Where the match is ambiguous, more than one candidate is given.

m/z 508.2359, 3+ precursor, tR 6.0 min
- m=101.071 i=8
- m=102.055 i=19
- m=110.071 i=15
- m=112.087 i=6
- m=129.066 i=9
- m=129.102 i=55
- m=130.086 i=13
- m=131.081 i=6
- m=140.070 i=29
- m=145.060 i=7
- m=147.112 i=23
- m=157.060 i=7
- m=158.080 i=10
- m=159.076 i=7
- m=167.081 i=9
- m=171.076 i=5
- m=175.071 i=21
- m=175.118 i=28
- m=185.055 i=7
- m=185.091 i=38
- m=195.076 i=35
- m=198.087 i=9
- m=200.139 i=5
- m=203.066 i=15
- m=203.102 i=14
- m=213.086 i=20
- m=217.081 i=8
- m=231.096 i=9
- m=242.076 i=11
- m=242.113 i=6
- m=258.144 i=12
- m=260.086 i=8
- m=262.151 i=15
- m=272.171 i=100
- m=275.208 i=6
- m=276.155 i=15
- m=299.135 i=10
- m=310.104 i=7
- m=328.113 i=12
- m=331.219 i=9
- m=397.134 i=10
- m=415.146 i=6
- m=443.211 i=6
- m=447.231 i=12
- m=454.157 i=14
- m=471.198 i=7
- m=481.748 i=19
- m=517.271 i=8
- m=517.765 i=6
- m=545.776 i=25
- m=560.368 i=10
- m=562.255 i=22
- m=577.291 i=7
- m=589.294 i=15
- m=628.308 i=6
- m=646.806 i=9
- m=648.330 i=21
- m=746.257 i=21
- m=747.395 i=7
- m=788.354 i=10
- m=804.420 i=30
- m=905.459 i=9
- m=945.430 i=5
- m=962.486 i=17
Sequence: ETDSGAGTGVSREEK
How sure: 99%
Alternatives: none found
Share of listed intensity explained: 40%
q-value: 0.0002
Protein's organism: Mus musculus
Precursor neutral mass: 1521.686 Da
Residues whose order the peaks leave open: E1-T2, S11-R12
Marked peaks:
m/z 102.06: a1
m/z 112.09: immonium R-NH3
m/z 129.10: y1-H2O
m/z 130.09: y1-NH3
m/z 147.11: y1
m/z 203.10: y3++
m/z 213.09: b2-H2O
m/z 231.10: b2
m/z 242.08: internal-DSG-H2O
m/z 258.14: y2-H2O
m/z 260.09: internal-DSG
m/z 276.16: y2
m/z 328.11: b3-H2O
m/z 415.15: b4-H2O
m/z 481.75: y9++
m/z 517.27: y10++
m/z 545.78: y11++
m/z 589.29: y12++
m/z 646.81: y13++
m/z 648.33: y5
m/z 747.40: y6
m/z 804.42: y7
m/z 905.46: y8
m/z 962.49: y9

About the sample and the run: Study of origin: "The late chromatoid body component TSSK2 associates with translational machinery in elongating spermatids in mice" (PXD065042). Derived from Mus musculus. Experimental condition: strain: C57BL/6; material: testis lysate; treatment: anti-TSSK2 immunoprecipitation; extract: co-immunoprecipitation on Protein G beads. The proteins had been digested by trypsin. Instrument: Q Exactive HF (fragmentation by HCD).